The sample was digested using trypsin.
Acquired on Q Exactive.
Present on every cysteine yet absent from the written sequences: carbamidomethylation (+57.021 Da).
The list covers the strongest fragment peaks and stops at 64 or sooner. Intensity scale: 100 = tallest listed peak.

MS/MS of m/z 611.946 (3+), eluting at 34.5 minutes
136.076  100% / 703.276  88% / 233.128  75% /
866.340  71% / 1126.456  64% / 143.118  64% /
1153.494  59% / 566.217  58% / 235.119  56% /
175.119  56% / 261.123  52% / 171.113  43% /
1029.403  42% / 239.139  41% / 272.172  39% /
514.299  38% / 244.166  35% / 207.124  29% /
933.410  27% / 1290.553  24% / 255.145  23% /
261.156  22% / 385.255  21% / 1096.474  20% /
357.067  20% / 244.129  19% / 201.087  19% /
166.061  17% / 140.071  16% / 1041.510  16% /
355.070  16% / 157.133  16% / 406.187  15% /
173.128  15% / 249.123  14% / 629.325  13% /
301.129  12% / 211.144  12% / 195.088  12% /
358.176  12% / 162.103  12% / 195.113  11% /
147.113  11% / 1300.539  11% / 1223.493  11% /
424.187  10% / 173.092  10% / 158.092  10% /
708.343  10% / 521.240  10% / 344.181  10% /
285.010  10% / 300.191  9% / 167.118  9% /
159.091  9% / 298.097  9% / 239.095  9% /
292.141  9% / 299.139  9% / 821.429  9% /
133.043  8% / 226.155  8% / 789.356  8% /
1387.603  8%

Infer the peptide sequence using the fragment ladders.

The precursor's neutral mass is 1832.816 Da, given m/z 611.946 and charge 3+.

The y series goes from the C-terminus, and its starting value is water plus a proton (19.018):
y1 175.119: +156.101 = R
y2 272.172: +97.053 = P
y3 385.255: +113.083 = L/I
y4 514.299: +129.044 = E
y5 629.325: +115.026 = D
y6 789.356: +160.031 = C(+57.02)
y8 933.410: +144.054 = perhaps G + S (order unknown)
y9 1096.474: +163.064 = Y
y10 1153.494: +57.020 = G
y11 1290.553: +137.059 = H
y12 1387.603: +97.050 = P
Delta (MH+ - last y): 446.22 = a gap, left open

So far the sequence reads [446.22 Da]PHGY[144.054 Da]CDELPR, with masses in place of the unread parts. L = Leu or Ile.

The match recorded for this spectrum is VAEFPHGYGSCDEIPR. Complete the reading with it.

VAEF accounts for the 446.22 gap (calc. 446.217).
GS accounts for the 144.054 gap (calc. 144.053).
Calculated mass 1832.815 Da; observed 1832.816 Da.

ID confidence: secure, 99%
Annotated peaks: Y immonium 136.076, a2 143.118, y10 1153.494, y1 175.119, b2 171.113, y2 272.172, y4 514.299, y8 933.410, y11 1290.553, y2-NH3 255.145, y3 385.255, y9 1096.474, y5 629.325, y1-NH3 158.092, internal-PHG 292.141, C(cam) immonium 133.043, y6 789.356, y12 1387.603